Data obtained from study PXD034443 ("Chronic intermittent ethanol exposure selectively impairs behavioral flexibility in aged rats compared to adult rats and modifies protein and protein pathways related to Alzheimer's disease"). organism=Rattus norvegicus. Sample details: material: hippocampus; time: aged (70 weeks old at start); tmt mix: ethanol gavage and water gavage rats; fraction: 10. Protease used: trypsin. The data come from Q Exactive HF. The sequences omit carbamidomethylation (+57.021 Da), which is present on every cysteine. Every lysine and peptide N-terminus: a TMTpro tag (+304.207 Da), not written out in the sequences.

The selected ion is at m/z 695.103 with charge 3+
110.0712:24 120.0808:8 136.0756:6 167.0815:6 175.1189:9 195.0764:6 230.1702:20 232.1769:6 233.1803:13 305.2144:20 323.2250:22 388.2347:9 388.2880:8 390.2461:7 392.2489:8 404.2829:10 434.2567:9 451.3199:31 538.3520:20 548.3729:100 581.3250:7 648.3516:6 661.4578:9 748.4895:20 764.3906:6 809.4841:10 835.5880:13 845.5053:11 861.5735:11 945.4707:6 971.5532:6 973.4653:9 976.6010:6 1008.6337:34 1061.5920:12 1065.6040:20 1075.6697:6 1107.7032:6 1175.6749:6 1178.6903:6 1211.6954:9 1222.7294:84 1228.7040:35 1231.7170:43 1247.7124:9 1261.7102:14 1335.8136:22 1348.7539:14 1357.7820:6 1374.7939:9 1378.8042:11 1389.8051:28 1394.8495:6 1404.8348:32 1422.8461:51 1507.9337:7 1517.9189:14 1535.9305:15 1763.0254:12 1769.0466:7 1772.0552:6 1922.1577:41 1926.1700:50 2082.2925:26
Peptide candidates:
#1 VKGDVDLSLPK, probability 50%
#2 VKGDVDISLPK, probability 50%
I/L variants: identical fragment masses.
Neutral mass: 2082.287 Da
What each peak is for the first candidate: 305.2144 intact tag, 404.2829 b1, 451.3199 y1, 548.3729 y2, 661.4578 y3, 748.4895 y4, 861.5735 y5, 976.6010 y6, 1008.6337 b4, 1075.6697 y7, 1107.7032 b5, 1222.7294 b6, 1247.7124 y9, 1335.8136 b7, 1394.8495 a8, 1404.8348 b8-H2O, 1422.8461 b8, 1507.9337 a9, 1517.9189 b9-H2O, 1535.9305 b9